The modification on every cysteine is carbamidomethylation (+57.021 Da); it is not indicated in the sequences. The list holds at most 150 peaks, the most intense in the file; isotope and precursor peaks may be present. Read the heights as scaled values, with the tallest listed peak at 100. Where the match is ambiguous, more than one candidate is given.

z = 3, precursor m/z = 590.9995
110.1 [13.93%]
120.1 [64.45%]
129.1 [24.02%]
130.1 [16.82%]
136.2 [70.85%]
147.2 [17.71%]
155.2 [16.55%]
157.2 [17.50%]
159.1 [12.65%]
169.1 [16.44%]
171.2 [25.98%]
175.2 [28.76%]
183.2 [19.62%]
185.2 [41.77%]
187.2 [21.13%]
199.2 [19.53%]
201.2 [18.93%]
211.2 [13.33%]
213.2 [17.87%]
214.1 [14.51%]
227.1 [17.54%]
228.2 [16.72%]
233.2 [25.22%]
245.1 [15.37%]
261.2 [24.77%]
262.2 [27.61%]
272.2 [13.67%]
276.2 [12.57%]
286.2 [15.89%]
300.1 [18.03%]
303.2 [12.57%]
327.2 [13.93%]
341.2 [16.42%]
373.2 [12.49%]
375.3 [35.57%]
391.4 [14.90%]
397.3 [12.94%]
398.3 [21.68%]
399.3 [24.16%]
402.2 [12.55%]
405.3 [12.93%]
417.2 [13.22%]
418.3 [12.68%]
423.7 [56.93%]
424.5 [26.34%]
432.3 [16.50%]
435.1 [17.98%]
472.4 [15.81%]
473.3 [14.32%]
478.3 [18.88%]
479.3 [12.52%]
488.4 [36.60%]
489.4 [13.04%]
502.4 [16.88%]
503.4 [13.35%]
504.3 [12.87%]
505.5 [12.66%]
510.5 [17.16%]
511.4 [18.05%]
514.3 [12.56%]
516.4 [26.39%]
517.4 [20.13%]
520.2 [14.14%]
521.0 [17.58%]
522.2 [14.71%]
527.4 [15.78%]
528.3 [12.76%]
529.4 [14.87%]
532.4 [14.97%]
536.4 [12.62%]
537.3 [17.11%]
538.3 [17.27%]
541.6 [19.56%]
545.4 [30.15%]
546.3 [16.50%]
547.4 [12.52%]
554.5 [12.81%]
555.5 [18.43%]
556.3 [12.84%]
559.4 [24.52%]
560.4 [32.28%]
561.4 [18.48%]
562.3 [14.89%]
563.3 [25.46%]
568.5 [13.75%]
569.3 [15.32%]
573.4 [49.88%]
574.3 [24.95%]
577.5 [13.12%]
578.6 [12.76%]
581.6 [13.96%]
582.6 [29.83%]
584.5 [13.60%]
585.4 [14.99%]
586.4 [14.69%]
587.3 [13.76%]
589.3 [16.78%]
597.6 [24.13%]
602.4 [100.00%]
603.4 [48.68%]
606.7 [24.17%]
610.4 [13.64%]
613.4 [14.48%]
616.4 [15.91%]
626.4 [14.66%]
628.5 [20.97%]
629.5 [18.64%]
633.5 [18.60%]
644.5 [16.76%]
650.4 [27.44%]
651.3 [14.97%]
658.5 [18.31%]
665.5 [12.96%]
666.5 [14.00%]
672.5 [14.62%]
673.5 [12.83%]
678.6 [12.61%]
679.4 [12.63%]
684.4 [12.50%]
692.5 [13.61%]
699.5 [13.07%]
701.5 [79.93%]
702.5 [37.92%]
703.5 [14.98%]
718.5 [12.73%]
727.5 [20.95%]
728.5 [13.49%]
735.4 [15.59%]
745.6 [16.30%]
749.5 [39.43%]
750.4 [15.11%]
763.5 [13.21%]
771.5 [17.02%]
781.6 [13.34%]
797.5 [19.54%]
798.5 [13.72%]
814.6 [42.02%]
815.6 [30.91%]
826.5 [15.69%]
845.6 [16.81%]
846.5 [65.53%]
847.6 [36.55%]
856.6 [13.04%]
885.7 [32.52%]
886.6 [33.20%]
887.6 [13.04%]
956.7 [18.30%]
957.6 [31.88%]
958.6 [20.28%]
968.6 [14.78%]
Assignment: LGEPYPGTAALVNLLSR
Assignment confidence: near certain
Lower-ranked matches: none close
PTMs: none
Calculated monoisotopic mass: 1769.9676 Da
Cleavages seen: 13 of 16
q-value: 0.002
Protein match: Transmembrane protein (TGME49_219810, S8G8I6)
Organism: Toxoplasma gondii
Precursor neutral mass: 1769.977 Da
Order not fixed by the main ion series: L1-G2, E3-P4, P6-G7
Fragment assignments: y1 = 175.2, y2 = 262.2, y3 = 375.3, y4 = 488.4, y5 = 602.4, y6 = 701.5, y7 = 814.6, y8 = 885.7, y9 = 956.7, y10²⁺ = 529.4, y12²⁺ = 606.7, b2 = 171.2, b4 = 397.3, b5 = 560.4, b9 = 886.6, b10 = 957.6, Imm-Y = 136.2, y4 13C = 489.4, y5 13C = 603.4, y6 13C = 702.5, b9 13C = 887.6, b10 13C = 958.6

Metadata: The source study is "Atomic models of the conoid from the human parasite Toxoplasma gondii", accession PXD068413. The sample was obtained from Toxoplasma gondii. Enzyme: trypsin. Data acquired on Orbitrap Eclipse. Low-resolution MS/MS; allow 0.5 m/z on fragment masses.